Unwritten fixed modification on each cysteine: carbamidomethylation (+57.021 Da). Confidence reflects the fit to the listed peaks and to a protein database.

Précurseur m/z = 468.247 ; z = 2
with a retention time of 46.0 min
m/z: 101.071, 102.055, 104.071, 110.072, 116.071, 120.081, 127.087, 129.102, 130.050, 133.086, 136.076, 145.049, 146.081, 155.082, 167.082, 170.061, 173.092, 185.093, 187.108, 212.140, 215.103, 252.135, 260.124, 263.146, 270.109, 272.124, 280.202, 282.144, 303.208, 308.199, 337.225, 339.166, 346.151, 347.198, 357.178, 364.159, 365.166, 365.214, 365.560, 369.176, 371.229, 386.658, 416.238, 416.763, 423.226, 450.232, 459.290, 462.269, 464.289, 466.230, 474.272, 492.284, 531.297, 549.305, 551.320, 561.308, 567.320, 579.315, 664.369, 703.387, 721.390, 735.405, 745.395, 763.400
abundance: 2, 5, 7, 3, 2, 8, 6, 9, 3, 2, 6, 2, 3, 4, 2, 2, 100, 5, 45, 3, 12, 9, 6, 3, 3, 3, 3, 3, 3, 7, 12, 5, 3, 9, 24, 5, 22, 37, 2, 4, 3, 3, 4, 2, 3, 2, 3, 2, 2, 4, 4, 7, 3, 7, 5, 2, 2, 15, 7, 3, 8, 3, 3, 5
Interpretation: DVGPPIPSPG
Reliability: 99%
Molecular formula: C42H66N10O14
Calculated mass: 934.4760 Da
Intensity explained: 60%
Cleavages seen: 7 of 9
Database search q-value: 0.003
Protein match: Olfactomedin-4 (OLFM4, Q6UX06)
Protein positions: 24-33
Observed mass: 934.479 Da
Identified fragments:
* 155.082 = y2-H2O+
* 167.082 = internal PS-H2O
* 173.092 = y2+
* 185.093 = internal PS
* 187.108 = a2+
* 215.103 = b2+
* 252.135 = internal GPP
* 260.124 = y3+
* 272.124 = b3+
* 282.144 = internal PSP
* 308.199 = internal PPI
* 339.166 = y4-H2O+
* 357.178 = y4+
* 369.176 = b4+
* 466.230 = b5+
* 492.284 = internal PPIPS
* 549.305 = y6-H2O+
* 551.320 = a6+
* 561.308 = b6-H2O+
* 567.320 = y6+
* 579.315 = b6+
* 664.369 = y7+
* 721.390 = y8+
* 735.405 = a8+
* 745.395 = b8-H2O+
* 763.400 = b8+

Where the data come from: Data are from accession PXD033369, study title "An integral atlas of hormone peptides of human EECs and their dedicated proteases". Derived from Homo sapiens. Experimental condition: genotype: wild type. The samples were not digested with a protease. Instrument of acquisition: Orbitrap Exploris 480.